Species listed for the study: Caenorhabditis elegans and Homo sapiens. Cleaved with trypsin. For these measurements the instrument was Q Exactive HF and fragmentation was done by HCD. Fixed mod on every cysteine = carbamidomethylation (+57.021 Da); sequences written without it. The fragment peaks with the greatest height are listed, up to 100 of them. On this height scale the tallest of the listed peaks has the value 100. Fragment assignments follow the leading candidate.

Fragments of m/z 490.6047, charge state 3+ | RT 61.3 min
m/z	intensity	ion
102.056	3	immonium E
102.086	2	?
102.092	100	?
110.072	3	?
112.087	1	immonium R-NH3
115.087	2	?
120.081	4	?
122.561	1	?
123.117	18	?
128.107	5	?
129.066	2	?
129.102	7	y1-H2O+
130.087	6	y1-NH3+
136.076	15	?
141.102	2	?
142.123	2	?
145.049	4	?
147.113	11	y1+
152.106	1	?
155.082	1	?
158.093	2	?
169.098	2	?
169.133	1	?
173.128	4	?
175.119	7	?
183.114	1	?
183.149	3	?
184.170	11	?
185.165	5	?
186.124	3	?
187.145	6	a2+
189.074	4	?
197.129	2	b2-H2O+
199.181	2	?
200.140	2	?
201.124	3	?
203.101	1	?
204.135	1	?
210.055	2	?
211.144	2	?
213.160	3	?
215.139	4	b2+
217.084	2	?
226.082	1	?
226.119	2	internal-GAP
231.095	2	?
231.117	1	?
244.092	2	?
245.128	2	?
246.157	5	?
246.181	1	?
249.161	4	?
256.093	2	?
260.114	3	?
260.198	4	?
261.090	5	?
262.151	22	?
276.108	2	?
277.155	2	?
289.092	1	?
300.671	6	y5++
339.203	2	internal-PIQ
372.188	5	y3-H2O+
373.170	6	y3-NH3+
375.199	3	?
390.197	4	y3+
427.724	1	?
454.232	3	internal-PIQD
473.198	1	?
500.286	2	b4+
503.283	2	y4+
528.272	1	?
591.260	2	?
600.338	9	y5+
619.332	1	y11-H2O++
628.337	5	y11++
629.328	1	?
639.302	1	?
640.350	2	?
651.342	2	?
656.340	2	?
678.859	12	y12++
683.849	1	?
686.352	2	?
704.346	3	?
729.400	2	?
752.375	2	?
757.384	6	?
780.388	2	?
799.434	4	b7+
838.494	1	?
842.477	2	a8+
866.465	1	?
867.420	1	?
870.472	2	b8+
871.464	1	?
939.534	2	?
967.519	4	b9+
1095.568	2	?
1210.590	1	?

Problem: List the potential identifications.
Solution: LTERLEGAPIQDK
Probability: 0.99
Next best: none close

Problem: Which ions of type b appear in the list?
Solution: b2, b4, b7, b8 and b9.